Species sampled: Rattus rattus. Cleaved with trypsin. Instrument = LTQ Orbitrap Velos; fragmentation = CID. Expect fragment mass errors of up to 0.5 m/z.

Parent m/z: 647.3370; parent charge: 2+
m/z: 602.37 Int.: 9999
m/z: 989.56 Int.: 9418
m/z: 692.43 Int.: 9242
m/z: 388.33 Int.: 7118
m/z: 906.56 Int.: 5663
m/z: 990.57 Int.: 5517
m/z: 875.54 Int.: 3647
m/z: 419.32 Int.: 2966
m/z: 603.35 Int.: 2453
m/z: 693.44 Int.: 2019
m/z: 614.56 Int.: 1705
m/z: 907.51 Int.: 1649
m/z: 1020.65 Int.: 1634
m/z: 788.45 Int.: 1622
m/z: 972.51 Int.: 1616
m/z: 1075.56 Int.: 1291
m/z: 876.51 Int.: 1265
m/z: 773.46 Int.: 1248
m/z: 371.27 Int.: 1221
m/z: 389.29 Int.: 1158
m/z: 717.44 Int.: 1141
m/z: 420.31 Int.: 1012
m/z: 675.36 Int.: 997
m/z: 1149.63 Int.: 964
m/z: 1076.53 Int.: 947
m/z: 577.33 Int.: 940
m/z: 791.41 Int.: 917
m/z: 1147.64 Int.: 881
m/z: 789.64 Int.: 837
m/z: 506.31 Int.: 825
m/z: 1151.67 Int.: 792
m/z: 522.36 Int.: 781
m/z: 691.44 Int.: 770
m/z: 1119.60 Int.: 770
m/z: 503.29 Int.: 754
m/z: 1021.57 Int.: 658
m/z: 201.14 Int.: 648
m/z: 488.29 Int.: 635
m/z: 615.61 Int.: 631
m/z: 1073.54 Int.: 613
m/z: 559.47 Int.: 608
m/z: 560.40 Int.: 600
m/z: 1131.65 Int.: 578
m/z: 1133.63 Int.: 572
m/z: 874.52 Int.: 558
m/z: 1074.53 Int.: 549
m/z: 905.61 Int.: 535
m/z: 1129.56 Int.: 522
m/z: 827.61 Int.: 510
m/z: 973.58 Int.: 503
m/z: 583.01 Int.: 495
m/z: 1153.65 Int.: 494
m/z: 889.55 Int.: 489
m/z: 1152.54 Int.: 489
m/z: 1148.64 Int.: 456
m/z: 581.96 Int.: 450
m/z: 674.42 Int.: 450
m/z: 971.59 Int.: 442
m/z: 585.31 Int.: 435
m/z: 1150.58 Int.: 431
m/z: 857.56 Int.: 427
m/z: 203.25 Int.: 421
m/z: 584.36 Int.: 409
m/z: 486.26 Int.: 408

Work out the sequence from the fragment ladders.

The uncharged mass of the precursor at m/z 647.3370 (2+) is 1292.659 Da.

Series: y; read from: C-terminus; start: water plus a proton (19.018):
y? 388.33: +369.31 = an unassigned stretch
y? 503.29: +114.96 = D
y? 602.37: +99.08 = V
y? 717.44: +115.07 = D
y? 788.45: +71.01 = A
y? 875.54: +87.09 = S
How far from the last y ion to MH+? 418.13 = N with the terminal +304.21

b fragments, read from the N-terminus, starting with one proton (1.007):
b1 419.32: +418.31 = N with the terminal +304.21
b2 506.31: +86.99 = S
b3 577.33: +71.02 = A
b4 692.43: +115.10 = D
b5 791.41: +98.98 = V
b6 906.56: +115.15 = D
b7 1020.65: +114.09 = N
b8 1119.60: +98.95 = V
End of the b ladder to MH+ - H2O: 156.06 = R

[+304.2054]-NSADVDNVR is the matched peptide, and its calculated mass is 1292.663 Da.

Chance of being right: 99%
Peak labels:
371.27	y3-17
388.33	y3
389.29	y3 M+1
419.32	b1
420.31	b1 M+1
486.26	y4-17
488.29	b2-18
503.29	y4
506.31	b2
559.47	b3-18
577.33	b3
584.36	y5-18
585.31	y5-17
602.37	y5
603.35	y5 M+1
674.42	b4-18
675.36	b4-17
692.43	b4
693.44	b4 M+1
717.44	y6
773.46	b5-18
788.45	y7
789.64	y7 M+1
791.41	b5
857.56	y8-18
875.54	y8
876.51	y8 M+1
889.55	b6-17
906.56	b6
907.51	b6 M+1
1020.65	b7
1021.57	b7 M+1
1119.60	b8